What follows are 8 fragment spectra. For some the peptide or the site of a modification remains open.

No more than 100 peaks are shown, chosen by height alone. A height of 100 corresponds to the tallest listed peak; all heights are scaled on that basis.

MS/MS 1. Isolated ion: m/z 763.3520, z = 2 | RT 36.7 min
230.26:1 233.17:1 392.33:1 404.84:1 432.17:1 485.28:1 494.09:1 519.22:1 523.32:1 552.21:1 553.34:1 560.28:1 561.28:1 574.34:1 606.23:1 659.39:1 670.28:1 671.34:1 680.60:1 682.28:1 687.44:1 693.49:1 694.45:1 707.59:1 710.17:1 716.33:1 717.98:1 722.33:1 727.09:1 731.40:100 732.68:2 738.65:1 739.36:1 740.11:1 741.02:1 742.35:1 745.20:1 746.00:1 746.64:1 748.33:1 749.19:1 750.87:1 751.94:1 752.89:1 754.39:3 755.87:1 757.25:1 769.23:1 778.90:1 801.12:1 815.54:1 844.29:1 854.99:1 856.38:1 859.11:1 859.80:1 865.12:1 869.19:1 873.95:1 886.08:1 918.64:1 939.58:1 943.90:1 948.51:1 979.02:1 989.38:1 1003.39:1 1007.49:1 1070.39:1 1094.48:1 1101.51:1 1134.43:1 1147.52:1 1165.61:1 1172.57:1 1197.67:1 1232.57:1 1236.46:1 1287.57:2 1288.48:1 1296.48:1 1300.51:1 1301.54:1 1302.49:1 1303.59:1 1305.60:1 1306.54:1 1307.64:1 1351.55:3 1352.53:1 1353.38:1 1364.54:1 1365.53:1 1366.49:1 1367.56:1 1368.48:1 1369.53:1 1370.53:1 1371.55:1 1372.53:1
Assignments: 1351.55 b10, 754.39 precursor-H2O²⁺, 1352.53 b10+i
Candidates:
  [TMTpro]-SMM[Oxidation]SSYSAADR: 0.30
  [TMTpro]-SM[Oxidation]MSSYSAADR: 0.25
Localization is not certain.

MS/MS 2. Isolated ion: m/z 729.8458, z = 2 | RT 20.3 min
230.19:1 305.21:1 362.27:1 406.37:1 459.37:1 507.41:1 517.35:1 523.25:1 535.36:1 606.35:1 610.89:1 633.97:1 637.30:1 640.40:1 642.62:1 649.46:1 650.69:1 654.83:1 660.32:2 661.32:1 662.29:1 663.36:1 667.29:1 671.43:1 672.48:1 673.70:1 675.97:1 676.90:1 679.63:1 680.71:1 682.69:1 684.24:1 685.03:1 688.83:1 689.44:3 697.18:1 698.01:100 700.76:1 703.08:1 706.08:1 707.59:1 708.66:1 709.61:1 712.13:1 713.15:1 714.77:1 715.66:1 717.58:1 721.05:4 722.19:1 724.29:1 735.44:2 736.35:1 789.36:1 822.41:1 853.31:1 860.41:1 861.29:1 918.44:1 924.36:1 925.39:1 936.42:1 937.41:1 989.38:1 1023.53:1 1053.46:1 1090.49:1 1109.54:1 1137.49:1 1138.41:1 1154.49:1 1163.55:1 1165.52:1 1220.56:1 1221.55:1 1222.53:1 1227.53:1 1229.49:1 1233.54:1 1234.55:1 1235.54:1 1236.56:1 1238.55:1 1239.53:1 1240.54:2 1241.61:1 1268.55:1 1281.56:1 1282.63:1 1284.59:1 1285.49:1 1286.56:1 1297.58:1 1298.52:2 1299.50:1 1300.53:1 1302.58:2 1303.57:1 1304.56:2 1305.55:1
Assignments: 721.05 precursor-H2O²⁺
Candidates:
  [TMTpro]-TEAESNSNM[Oxidation]R: 0.60

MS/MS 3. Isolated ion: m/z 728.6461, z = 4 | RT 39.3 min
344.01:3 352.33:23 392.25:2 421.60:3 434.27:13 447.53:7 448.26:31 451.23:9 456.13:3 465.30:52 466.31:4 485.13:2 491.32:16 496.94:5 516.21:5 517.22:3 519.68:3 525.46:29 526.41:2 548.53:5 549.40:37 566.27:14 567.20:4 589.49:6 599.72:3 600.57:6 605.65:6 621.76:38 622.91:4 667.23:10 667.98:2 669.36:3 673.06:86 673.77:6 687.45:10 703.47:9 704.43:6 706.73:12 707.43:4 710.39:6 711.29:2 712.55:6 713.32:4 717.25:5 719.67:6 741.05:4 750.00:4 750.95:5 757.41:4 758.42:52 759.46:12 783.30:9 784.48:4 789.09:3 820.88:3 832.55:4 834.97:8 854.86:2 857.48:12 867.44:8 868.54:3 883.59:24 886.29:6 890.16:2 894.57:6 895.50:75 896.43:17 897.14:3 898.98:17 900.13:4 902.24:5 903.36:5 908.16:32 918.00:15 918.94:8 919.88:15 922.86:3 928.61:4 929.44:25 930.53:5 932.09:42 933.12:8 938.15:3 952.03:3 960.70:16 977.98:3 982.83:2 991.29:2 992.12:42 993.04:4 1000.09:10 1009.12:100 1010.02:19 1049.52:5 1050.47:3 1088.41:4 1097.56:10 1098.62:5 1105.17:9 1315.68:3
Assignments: 451.23 y1, 566.27 y2, 703.47 y3, 352.33 y3²⁺, 929.44 y5, 465.30 y5²⁺, 1097.56 y7, 549.40 y7²⁺, 750.95 y11²⁺, 883.59 y14²⁺, 932.09 y15²⁺, 621.76 y15³⁺, 960.70 y16²⁺, 1009.12 y17²⁺, 673.06 y17³⁺, 392.25 b1, 491.32 b2, 687.45 b4, 758.42 b5, 895.50 b6, 448.26 b6²⁺, 1049.52 b8, 525.46 b8²⁺, 706.73 b12²⁺, 750.00 b13²⁺, 857.48 b15²⁺, 908.16 b16²⁺, 992.12 b18²⁺, 1105.17 b20²⁺, 434.27 y1-NH3, 1000.09 y17-H2O²⁺, 669.36 b4-H2O, 898.98 b16-H2O²⁺, 567.20 y2+i, 759.46 b5+i, 896.43 b6+i, 930.53 y5+i, 1050.47 b8+i, 1098.62 y7+i
Candidates:
  [TMTpro]-SVPVAHPGPPPASSQTPAPEHDK[TMTpro]: 0.99
Elemental formula: C117[13C]14H205N31[15N]4O39 | Calculated monoisotopic mass: 2910.5485 Da | Error: +2.3 ppm | Share of listed intensity explained: 75% | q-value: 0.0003 | Protein match: Capping protein-inhibiting regulator of actin dynamics (CRACD, Q6ZU35)

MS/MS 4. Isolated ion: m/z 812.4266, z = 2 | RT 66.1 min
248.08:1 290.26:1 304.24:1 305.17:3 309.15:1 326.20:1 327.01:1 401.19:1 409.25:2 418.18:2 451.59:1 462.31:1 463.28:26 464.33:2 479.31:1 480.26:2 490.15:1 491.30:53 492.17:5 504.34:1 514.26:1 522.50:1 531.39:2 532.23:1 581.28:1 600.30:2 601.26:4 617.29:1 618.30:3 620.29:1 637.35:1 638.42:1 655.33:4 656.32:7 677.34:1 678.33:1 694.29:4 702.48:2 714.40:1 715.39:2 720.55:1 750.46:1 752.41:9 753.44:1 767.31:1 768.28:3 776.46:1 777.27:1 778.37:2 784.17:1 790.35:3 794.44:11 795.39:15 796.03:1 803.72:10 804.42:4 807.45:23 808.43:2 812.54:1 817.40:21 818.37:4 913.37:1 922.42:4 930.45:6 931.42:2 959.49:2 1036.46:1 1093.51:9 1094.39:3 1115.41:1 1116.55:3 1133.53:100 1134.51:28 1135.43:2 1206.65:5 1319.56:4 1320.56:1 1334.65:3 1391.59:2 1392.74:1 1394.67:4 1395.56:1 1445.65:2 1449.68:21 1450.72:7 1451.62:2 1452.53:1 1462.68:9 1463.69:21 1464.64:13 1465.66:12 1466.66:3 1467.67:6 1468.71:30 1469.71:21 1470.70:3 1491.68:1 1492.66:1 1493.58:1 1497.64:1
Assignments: 531.39 y4, 694.29 y5, 807.45 y6, 922.42 y7, 1133.53 y9, 491.30 b1, 702.48 b3, 817.40 b4, 930.45 b5, 1093.51 b6, 1206.65 b7, 1334.65 b8, 1449.68 b9, 790.35 y6-NH3, 1116.55 y9-NH3, 463.28 a1, 803.72 precursor-H2O²⁺, 492.17 b1+i, 532.23 y4+i, 808.43 y6+i, 818.37 b4+i, 931.42 b5+i, 1094.39 b6+i, 1134.51 y9+i, 1450.72 b9+i
Candidates:
  [TMTpro]-WPNDLYLQDR: 0.99
Elemental formula: C68[13C]7H111N17[15N]2O21 | Calculated monoisotopic mass: 1622.8377 Da | Error: +0.6 ppm | Share of listed intensity explained: 58% | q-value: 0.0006 | Protein match: Bifunctional ligase/repressor BirA (birA, P06709)

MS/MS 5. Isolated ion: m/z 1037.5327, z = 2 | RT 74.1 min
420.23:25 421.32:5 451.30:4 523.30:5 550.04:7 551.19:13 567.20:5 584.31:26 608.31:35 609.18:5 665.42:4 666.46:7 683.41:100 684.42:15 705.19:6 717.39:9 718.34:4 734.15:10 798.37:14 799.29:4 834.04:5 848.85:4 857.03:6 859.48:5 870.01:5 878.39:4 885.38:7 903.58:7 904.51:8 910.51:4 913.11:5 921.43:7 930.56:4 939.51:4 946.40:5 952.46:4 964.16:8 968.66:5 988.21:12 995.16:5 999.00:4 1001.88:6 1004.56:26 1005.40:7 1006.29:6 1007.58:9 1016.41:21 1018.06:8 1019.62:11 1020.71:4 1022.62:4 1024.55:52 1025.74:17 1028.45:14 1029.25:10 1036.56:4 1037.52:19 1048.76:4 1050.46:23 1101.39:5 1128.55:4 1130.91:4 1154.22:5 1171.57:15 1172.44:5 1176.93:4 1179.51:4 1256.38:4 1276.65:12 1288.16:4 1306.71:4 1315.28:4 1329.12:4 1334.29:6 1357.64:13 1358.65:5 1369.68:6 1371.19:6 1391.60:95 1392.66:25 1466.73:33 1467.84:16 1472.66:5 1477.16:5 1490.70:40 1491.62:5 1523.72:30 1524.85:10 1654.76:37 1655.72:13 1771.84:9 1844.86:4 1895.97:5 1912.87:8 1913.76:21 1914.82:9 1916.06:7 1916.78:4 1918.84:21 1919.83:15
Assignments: 584.31 y5, 683.41 y6, 798.37 y7, 1024.55 y9, 1171.57 y10, 1369.68 y12, 1466.73 y13, 734.15 y13²⁺, 1523.72 y14, 1654.76 y15, 420.23 b1, 551.19 b2, 608.31 b3, 705.19 b4, 1050.46 b7, 1276.65 b9, 1391.60 b10, 1490.70 b11, 1771.84 b14, 567.20 y5-NH3, 665.42 y6-H2O, 910.51 y8-NH3, 885.38 b6-H2O, 1472.66 b11-H2O, 523.30 a2, 1022.62 a7, 1028.45 precursor-H2O²⁺, 421.32 b1+i, 609.18 b3+i, 684.42 y6+i, 799.29 y7+i, 1025.74 y9+i, 1172.44 y10+i, 1392.66 b10+i, 1467.84 y13+i, 1491.62 b11+i, 1524.85 y14+i, 1655.72 y15+i
Candidates:
  [TMTpro]-DMGPPTFPEDVPALQR: 0.99
Elemental formula: C86[13C]7H145N21[15N]2O28S | Calculated monoisotopic mass: 2073.0526 Da | Error: -0.8 ppm | Share of listed intensity explained: 63% | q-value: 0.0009 | Protein match: Leucine zipper putative tumor suppressor 1 (LZTS1, Q9Y250)

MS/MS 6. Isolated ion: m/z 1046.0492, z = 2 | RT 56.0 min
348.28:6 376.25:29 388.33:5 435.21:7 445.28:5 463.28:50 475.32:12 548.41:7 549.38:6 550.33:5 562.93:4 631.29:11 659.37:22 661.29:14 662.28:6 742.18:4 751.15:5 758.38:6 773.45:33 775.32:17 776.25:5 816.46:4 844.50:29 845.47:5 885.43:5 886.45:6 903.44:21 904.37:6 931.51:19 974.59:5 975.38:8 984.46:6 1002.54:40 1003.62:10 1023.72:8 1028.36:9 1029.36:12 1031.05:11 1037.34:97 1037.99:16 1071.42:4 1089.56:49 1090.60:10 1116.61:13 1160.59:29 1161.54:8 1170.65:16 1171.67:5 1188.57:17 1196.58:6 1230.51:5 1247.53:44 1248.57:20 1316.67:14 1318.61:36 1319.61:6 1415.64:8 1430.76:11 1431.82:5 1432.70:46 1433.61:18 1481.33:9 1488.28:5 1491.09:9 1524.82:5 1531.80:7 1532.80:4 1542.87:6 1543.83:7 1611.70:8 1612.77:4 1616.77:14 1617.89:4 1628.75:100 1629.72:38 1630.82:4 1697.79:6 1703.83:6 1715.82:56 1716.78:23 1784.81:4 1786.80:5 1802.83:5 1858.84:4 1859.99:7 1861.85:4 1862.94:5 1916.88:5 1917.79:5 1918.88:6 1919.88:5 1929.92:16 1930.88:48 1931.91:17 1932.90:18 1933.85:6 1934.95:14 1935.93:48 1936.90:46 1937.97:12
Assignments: 388.33 y3, 475.32 y4, 661.29 y5, 775.32 y6, 903.44 y7, 1002.54 y8, 1089.56 y9, 1160.59 y10, 1247.53 y11, 1318.61 y12, 1432.70 y13, 1531.80 y14, 1628.75 y15, 1715.82 y16, 376.25 b1, 463.28 b2, 659.37 b4, 773.45 b5, 844.50 b6, 931.51 b7, 1188.57 b10, 1316.67 b11, 1430.76 b12, 1616.77 b13, 1703.83 b14, 1802.83 b15, 1916.88 b16, 758.38 y6-NH3, 885.43 y7-H2O, 886.45 y7-NH3, 1230.51 y11-NH3, 1415.64 y13-NH3, 1611.70 y15-NH3, 1697.79 y16-H2O, 445.28 b2-H2O, 1170.65 b10-H2O, 348.28 a1, 435.21 a2, 816.46 a6, 974.59 a8, 1037.34 precursor-H2O²⁺, 1037.99 precursor-NH3²⁺, 662.28 y5+i, 776.25 y6+i, 845.47 b6+i, 904.37 y7+i, 1003.62 y8+i, 1090.60 y9+i, 1161.54 y10+i, 1248.57 y11+i, 1319.61 y12+i, 1431.82 b12+i, 1433.61 y13+i, 1532.80 y14+i, 1612.77 y15-NH3+i, 1617.89 b13+i, 1629.72 y15+i, 1716.78 y16+i, 1917.79 b16+i
Candidates:
  [TMTpro]-ASPVNASASVQNWSVNR: 0.99
Elemental formula: C83[13C]7H144N26[15N]2O29 | Calculated monoisotopic mass: 2090.0830 Da | Error: +0.4 ppm | Share of listed intensity explained: 72% | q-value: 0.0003 | Protein match: Ubiquitin carboxyl-terminal hydrolase 42 (USP42, Q9H9J4)

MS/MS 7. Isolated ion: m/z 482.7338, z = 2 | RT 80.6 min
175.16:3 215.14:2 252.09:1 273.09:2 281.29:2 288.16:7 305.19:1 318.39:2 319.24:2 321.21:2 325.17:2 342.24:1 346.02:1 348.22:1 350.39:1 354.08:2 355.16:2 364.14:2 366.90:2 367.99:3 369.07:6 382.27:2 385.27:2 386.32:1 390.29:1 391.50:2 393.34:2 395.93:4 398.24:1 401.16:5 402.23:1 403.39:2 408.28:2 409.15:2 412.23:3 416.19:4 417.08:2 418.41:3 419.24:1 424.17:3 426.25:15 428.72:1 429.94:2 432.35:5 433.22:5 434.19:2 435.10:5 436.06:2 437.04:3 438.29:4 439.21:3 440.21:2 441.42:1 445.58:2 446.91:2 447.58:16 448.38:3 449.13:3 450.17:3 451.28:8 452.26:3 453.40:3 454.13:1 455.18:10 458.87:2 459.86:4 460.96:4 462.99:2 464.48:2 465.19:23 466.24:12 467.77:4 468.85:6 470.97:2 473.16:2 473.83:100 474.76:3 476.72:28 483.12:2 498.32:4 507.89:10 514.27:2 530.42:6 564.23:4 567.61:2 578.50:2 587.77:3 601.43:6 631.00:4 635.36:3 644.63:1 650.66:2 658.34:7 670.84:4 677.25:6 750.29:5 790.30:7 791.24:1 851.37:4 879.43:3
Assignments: 175.16 y1, 288.16 y2, 401.16 y3, 601.43 y5, 750.29 y6, 851.37 y7, 426.25 y7²⁺, 215.14 b2, 364.14 b3, 435.10 b4, 564.23 b5, 677.25 b6, 790.30 b7, 473.83 precursor-H2O²⁺, 402.23 y3+i, 436.06 b4+i, 791.24 b7+i
Candidates:
  [Acetyl]-ATC[Methylthio]AEILR: 0.99
Elemental formula: C39H69N11O13S2 | Calculated monoisotopic mass: 963.4518 Da | Error: +1.3 ppm | Share of listed intensity explained: 37% | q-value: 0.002 | Protein match: ATP-binding cassette sub-family F member 3 (ABCF3, Q9NUQ8)

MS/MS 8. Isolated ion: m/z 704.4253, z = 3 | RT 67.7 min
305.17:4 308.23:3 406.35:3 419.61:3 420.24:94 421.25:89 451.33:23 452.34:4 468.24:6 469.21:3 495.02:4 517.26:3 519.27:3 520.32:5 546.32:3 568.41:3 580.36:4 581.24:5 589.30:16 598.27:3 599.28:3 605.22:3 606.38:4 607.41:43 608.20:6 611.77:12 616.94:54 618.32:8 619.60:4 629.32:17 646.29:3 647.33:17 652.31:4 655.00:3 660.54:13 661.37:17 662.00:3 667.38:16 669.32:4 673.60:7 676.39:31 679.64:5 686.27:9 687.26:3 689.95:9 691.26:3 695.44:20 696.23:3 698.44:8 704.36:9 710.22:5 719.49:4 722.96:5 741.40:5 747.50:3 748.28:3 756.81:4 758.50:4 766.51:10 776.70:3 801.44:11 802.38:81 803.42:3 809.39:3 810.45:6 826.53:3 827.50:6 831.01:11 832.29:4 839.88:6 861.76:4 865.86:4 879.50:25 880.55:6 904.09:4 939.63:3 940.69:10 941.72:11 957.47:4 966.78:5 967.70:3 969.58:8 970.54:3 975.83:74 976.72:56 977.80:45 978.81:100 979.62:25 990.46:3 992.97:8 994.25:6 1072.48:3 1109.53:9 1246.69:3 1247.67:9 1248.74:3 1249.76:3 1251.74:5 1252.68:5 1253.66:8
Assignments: 451.33 y1, 580.36 y2, 667.38 y3, 879.50 y5, 747.50 y10²⁺, 406.35 b1, 519.27 b2, 618.32 b3, 719.49 b4, 616.94 b8²⁺, 831.01 b12²⁺, 766.51 y4 or b11²⁺, 698.44 precursor-H2O³⁺, 452.34 y1+i, 880.55 y5+i
Candidates:
  [TMTpro]-TLVTLREDLVSEK[TMTpro]: 0.99
Elemental formula: C81[13C]14H165N19[15N]4O29 | Calculated monoisotopic mass: 2110.2495 Da | Error: +2.2 ppm | Share of listed intensity explained: 15% | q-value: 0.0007 | Protein match: Girdin (CCDC88A, Q3V6T2)

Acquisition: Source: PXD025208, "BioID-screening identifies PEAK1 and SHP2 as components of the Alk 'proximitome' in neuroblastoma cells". The sample is from Homo sapiens. Recorded for this sample: strain: neuroblastoma cell line expressing inducible ALK-BirA*; material: cells; extract: streptavidin pull-down of biotinylated proteins. Cleavage enzyme: trypsin. Note that the data were acquired on Orbitrap Fusion Lumos with CID fragmentation. Expect fragment mass errors of up to 0.5 m/z.